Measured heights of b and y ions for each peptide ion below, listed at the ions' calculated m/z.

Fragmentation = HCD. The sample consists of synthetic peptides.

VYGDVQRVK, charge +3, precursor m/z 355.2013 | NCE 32
147.11 190 y1
246.18 60 y2
315.21 270 y5^2+
372.72 130 y6^2+
401.23 320 y7^2+
402.28 220 y3
482.76 90 y8^2+
530.34 999 y4
629.41 889 y5
744.44 370 y6
801.46 929 y7

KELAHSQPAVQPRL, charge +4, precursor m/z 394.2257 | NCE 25
193.13 60 y3^2+
288.20 20 y2
321.51 30 b9^3+
385.26 999 y3
397.71 599 b7^2+
446.24 170 b8^2+
481.76 929 b9^2+
513.31 250 y4
531.29 440 b10^2+
612.38 100 y5
794.42 50 b7
962.51 20 b9

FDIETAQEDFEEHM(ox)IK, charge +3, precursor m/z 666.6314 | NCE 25
147.11 40 y1
260.20 30 y2
263.10 589 b2
376.19 150 b3
407.23 50 y3
475.23 40 y7^2+
505.23 80 b4
532.74 20 y8^2+
544.29 70 y4
597.26 50 y9^2+
606.28 30 b5
661.29 140 y10^2+
673.33 70 y5
696.81 310 y11^2+
747.33 949 y12^2+
802.38 60 y6
805.37 10 b7
811.85 999 y13^2+
868.40 999 y14^2+
925.91 450 y15^2+
926.39 460 b15^2+
949.44 50 y7
1064.47 70 y8
1193.51 90 y9
1321.57 40 y10
1392.61 10 y11

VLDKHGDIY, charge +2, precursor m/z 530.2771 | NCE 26
182.08 559 y1
213.16 310 b2
295.17 230 y2
328.19 70 b3
366.69 20 y6^2+
383.20 280 b7^2+
424.20 180 y7^2+
439.74 699 b8^2+
480.74 490 y8^2+
593.34 40 b5
604.27 120 y5
650.36 40 b6
732.37 130 y6
765.39 460 b7
847.39 999 y7
878.47 360 b8
960.48 170 y8